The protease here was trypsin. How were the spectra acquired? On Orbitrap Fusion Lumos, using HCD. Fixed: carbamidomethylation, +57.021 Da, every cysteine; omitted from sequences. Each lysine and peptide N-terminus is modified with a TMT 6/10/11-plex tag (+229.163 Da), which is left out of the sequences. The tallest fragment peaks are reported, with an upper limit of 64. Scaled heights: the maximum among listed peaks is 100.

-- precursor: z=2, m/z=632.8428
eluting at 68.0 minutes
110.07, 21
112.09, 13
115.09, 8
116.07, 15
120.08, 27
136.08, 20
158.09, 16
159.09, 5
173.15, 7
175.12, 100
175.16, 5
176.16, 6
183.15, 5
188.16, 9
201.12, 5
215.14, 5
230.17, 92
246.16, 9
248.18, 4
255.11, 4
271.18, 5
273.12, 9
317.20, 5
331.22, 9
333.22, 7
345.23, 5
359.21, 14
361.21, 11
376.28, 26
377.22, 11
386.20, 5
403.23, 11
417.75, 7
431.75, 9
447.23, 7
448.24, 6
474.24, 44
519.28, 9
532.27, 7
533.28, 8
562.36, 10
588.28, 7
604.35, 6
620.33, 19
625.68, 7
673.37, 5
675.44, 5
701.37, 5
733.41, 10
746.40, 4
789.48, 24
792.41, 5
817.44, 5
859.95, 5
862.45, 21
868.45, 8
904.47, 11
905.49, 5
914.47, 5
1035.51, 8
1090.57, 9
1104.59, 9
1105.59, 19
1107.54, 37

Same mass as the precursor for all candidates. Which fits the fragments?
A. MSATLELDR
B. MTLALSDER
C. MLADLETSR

Final answer: A, MSATLELDR. The number of matched b and y ions is 13 for A, 4 for B and 4 for C.

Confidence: confident
Peaks accounted for: 112.09 is imm R-NH3, 158.09 is y1-NH3, 175.12 is y1, 230.17 is cleaved tag, 273.12 is y2-NH3, 333.22 is a1, 361.21 is b1, 386.20 is y3-NH3, 403.23 is y3, 448.24 is b2, 519.28 is b3, 532.27 is y4, 620.33 is b4, 733.41 is b5, 746.40 is y6, 817.44 is y7, 862.45 is b6, 904.47 is y8, 1090.57 is b8